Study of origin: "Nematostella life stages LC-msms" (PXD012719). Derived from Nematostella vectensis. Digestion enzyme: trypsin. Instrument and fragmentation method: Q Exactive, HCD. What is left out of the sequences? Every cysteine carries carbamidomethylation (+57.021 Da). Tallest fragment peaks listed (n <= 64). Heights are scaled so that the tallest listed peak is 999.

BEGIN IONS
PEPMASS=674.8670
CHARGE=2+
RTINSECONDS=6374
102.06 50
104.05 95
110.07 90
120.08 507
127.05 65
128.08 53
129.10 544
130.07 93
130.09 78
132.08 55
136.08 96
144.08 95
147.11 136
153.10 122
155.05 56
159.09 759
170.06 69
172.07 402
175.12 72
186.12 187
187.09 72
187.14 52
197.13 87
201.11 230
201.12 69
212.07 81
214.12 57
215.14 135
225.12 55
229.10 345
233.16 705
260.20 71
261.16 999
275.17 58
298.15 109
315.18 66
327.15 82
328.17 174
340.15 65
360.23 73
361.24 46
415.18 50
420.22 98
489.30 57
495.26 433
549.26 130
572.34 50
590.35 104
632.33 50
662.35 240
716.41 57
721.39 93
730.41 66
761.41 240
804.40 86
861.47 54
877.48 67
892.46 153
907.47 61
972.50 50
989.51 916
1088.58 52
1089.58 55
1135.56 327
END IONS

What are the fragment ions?
y1	175.12
y4	420.22
y5	549.26
y6	662.35
y7	761.41
y8	892.46
y9	989.51
y9++	495.26
y10	1088.58
b2	261.16
b3	360.23
y3-H2O	315.18
a2	233.16
int(VP)	197.13
int(PM-CO)	201.11
int(PM)	229.10
int(VPM)	328.17
imm E	102.06
imm M	104.05
imm F	120.08
y10 isotope	1089.58

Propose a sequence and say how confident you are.
1. FLVPMVIESTGR	near certain, 99%

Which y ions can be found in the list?
y1, y4, y5, y6, y7, y8, y9 and y10.